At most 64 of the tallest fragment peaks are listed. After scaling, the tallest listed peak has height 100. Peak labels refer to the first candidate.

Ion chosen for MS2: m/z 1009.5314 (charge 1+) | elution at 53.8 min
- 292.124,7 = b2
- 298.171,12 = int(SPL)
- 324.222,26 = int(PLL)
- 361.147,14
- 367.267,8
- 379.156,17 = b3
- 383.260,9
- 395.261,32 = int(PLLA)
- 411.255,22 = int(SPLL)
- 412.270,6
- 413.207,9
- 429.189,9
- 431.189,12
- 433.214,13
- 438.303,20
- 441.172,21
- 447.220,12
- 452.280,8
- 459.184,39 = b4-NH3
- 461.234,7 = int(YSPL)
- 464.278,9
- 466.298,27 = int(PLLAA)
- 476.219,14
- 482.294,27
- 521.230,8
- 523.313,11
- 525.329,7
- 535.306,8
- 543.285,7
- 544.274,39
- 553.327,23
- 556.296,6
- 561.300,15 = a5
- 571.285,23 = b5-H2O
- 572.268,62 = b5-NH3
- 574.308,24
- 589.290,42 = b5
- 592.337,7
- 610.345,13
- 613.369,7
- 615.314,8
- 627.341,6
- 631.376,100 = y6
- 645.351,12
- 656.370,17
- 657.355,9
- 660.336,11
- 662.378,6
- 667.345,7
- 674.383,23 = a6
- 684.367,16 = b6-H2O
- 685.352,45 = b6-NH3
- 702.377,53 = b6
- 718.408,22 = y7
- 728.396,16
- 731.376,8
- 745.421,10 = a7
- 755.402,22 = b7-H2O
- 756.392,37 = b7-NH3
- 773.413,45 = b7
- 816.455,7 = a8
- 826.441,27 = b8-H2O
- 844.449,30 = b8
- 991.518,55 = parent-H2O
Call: QYSPLLAAF
Assignment confidence: very high, 99%
Mods: none; Elemental formula: C49H72N10O13; Intensity explained: 65%; Cleavages seen: 6 of 8; Protein match: eIF5-mimic protein 2 (BZW1, Q7L1Q6); Location: 323-331; Order not fixed by the main ion series: Q1-Y2, P4-L5

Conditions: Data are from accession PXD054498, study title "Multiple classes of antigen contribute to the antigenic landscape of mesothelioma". Sampled organism(s): Homo sapiens. Sample conditions: material: pleural effusion cells; clinical group: epithelioid malignant pleural mesothelioma; extract: HLA class I peptides (W6/32 immunoprecipitation). Data were acquired on peptides that had not been treated with a protease. The measurements were made on Bruker Daltonics timsTOF series.